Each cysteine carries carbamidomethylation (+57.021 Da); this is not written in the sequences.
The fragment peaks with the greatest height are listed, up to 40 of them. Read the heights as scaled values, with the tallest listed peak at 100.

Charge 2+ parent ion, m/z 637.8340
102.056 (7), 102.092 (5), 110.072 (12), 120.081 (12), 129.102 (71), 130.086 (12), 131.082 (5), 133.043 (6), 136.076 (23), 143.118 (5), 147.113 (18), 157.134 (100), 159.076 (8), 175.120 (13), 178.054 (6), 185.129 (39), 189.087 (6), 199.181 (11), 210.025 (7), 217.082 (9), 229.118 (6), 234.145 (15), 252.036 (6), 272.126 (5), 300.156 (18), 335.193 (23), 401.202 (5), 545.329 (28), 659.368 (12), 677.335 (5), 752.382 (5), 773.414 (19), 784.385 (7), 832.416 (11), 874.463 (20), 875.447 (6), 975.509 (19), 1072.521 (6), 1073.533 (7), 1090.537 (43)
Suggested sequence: ALDTTNNPITSK
How sure: almost certain
Other contenders: nothing close
PTMs: none; Monoisotopic mass: 1273.6514 Da; Error: +1.6 ppm; Bond coverage: 9 of 11; Taxon: Ectocarpus siliculosus; Observed mass: 1273.653 Da; Cleavage: one end was not made by the enzyme
Marked peaks:
147.11 → y1
234.15 → y2
335.19 → y3
545.33 → y5
659.37 → y6
773.41 → y7
874.46 → y8
975.51 → y9
1090.54 → y10
185.13 → b2
300.16 → b3
401.20 → b4
129.10 → y1-H2O
130.09 → y1-NH3
1072.52 → y10-H2O
157.13 → a2
189.09 → int TS
217.08 → int DT
229.12 → int LD
1073.53 → y10-H2O+i

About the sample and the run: In terms of species, the sample is from Ectocarpus siliculosus. Conditions of this sample: strain: Ec32; material: histones from isolated nuclei; extract: acid-extracted histones, SDS-PAGE gel band, protease digest. Digestion: trypsin. Which instrument and fragmentation? Q Exactive HF-X and HCD.